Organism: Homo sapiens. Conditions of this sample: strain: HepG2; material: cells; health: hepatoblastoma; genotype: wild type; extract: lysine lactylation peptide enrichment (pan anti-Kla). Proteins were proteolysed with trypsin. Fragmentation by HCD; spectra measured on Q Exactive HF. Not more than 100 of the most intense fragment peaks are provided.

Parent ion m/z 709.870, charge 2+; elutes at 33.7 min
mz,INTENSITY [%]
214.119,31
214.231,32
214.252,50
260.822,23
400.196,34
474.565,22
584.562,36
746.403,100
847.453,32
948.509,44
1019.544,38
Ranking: {"VNWATTPSSQK(+72.02)K": "35%"}
Neutral mass: 1417.725 Da
Peak annotations:
m/z 214.119: b2
m/z 400.196: b3
m/z 746.403: y6
m/z 847.453: y7
m/z 948.509: y8
m/z 1019.544: y9